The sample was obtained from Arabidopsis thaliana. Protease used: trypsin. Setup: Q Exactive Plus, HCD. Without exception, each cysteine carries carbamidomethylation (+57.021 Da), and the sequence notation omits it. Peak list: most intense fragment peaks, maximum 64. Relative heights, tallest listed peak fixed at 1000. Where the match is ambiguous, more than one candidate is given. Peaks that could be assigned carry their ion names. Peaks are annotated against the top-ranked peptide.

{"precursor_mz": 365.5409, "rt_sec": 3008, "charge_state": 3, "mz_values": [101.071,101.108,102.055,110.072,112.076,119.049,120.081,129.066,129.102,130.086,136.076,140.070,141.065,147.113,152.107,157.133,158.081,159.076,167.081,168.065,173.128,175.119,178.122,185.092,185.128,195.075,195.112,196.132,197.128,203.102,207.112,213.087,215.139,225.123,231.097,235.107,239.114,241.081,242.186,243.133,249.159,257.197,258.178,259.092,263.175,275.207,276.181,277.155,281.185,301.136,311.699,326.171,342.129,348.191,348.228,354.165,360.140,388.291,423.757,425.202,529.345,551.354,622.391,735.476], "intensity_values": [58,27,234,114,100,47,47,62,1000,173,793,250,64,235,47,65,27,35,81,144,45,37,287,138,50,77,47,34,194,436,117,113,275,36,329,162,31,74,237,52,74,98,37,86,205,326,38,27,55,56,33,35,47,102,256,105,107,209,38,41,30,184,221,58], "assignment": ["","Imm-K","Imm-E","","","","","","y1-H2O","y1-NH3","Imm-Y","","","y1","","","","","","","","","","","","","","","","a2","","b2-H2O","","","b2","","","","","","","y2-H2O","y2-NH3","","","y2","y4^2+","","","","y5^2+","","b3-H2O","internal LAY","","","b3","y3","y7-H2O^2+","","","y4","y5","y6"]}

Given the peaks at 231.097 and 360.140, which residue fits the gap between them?
gap=129.043; residue=glutamate (E); residue mass=129.043

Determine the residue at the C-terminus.
Lysine (K).

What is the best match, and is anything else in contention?
TEELAYLKK
Confidence: 0.99

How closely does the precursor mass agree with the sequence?
Calculation gives m/z 365.5413, hence an error of -1.0 ppm.